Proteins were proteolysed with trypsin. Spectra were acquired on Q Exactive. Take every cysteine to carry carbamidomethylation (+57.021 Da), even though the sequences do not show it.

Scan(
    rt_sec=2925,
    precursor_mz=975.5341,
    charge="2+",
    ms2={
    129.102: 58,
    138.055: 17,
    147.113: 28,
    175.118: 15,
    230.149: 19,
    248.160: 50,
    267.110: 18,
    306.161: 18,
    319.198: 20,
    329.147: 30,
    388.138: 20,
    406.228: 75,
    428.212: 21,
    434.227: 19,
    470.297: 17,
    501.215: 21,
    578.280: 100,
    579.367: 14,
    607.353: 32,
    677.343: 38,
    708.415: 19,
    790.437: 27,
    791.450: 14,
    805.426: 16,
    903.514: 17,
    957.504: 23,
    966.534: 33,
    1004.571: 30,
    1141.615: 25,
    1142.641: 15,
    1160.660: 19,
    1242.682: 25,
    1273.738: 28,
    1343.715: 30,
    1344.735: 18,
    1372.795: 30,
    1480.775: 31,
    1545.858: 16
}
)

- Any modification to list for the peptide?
  No.

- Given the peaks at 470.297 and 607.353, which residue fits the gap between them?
  The observed gap, 137.056, agrees with the residue mass of histidine (H), 137.059.

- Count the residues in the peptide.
  18 amino acid residues.

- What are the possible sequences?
  KVLEHTTHTLLVGDSATK - very strong, 99%

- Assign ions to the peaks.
  147.113 -> y1, 248.160 -> y2, 319.198 -> y3, 406.228 -> y4, 578.280 -> y6, 677.343 -> y7, 790.437 -> y8, 903.514 -> y9, 1004.571 -> y10, 1141.615 -> y11, 1242.682 -> y12, 1343.715 -> y13, 1480.775 -> y14, 805.426 -> y15^2, 470.297 -> b4, 607.353 -> b5, 708.415 -> b6, 1160.660 -> b10, 1273.738 -> b11, 1372.795 -> b12, 129.102 -> y1-18, 230.149 -> y2-18, 791.450 -> b7-18, 1142.641 -> b10-18, 966.534 -> precursor-18^2, 267.110 -> int EH